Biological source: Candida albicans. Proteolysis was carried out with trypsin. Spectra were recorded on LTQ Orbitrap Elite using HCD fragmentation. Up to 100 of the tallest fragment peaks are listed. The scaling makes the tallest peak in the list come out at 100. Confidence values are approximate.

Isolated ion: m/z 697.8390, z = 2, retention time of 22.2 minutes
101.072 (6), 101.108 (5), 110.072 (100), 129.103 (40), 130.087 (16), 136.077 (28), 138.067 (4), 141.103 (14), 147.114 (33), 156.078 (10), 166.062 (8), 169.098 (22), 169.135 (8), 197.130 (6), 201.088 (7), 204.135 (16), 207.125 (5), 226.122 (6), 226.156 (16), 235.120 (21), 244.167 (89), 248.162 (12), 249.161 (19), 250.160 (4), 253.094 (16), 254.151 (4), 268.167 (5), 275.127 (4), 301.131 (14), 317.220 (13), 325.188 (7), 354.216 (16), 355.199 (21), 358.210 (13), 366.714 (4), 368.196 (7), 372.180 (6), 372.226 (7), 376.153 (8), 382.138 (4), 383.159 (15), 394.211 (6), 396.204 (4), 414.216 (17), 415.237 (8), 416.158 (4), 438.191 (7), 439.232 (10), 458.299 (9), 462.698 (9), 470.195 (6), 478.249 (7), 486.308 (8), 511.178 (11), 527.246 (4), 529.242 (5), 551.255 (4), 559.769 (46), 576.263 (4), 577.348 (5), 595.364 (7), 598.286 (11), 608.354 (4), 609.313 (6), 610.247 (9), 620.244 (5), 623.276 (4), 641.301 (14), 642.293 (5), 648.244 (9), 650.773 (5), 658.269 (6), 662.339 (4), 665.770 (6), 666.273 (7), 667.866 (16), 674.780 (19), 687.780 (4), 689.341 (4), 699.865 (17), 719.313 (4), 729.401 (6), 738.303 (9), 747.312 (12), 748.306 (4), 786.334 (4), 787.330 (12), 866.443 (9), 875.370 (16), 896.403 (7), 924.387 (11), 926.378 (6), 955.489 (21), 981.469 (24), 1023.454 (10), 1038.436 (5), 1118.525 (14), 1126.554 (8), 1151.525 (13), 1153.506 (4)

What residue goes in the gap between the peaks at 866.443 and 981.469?
The gap equals 115.026 and corresponds to aspartate (D), which has a residue mass of 115.027.

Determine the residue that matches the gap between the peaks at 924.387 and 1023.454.
The gap amounts to 99.067; the matching residue is valine (V) at residue mass 99.068.

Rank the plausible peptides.
1. IYHDEEHVQPK (0.99)

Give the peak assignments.
- 110.072: immonium H
- 244.167: y2
- 559.769: y9^2+
- 129.103: y1-H2O
- 147.114: y1
- 136.077: immonium Y
- 981.469: y8
- 355.199: y3-NH3
- 249.161: a2
- 414.216: b3
- 226.156: y2-H2O
- 354.216: y3-H2O
- 253.094: int HD
- 130.087: y1-NH3
- 641.301: y10^2+
- 1118.525: y9
- 301.131: int YH
- 1151.525: b9
- 787.330: b6
- 511.178: int HDEE
- 924.387: b7
- 1023.454: b8
- 462.698: b7^2+
- 866.443: y7
- 372.226: y3
- 226.122: int QP
- 101.072: immonium Q
- 101.108: immonium K
- 529.242: b4
- 396.204: b3-H2O
- 416.158: int YHD
- 608.354: y5
- 551.255: y9-NH3^2+
- 382.138: int HDE
- 576.263: b9^2+
Probably mixed in: APVGNPEGADKPNK, charge 2, m/z 697.36; its peaks: b2 169.098, b3 268.167, b4 325.188, y3 358.210, b5 439.232, y4 486.308, y9 955.489, y11 1126.554